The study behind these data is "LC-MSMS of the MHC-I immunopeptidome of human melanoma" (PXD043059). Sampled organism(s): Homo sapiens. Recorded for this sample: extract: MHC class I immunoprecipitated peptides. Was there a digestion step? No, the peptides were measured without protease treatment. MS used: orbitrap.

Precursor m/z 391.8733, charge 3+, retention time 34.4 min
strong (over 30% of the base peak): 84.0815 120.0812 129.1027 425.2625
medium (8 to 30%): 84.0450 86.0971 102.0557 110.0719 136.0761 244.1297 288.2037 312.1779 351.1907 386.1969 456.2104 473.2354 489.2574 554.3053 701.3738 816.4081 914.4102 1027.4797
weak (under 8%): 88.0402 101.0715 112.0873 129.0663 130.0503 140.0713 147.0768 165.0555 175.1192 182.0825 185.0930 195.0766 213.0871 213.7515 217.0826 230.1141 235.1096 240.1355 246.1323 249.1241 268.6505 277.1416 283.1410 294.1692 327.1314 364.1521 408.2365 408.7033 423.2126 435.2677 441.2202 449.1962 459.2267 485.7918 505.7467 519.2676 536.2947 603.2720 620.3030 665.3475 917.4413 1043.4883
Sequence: KQTDFEHRI
P(correct): 99%
Molecular formula: C51H80N16O16
Error: +3.6 ppm
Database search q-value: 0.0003
Taxon: Homo sapiens
Order not shown by the fragments: K1-Q2, R8-I9
Assigned peaks:
* 288.2037 = y2
* 425.2625 = y3
* 554.3053 = y4
* 701.3738 = y5
* 351.1907 = y5++
* 816.4081 = y6
* 408.7033 = y6++
* 917.4413 = y7
* 459.2267 = y7++
* 473.2354 = b4
* 620.3030 = b5
* 408.2365 = y3-NH3
* 536.2947 = y4-H2O
* 268.6505 = y4-H2O++
* 240.1355 = b2-NH3
* 456.2104 = b4-NH3
* 603.2720 = b5-NH3
* 386.1969 = precursor-NH3+++
* 217.0826 = TD internal
* 230.1141 = QT internal
* 294.1692 = HR internal
* 364.1521 = TDF internal
* 423.2126 = EHR internal
* 84.0450 = Imm-E-H2O
* 84.0815 = Imm-K-NH3
* 86.0971 = Imm-L/I
* 88.0402 = Imm-D
* 101.0715 = Imm-Q
* 102.0557 = Imm-E
* 110.0719 = Imm-H
* 112.0873 = Imm-R-NH3
* 120.0812 = Imm-F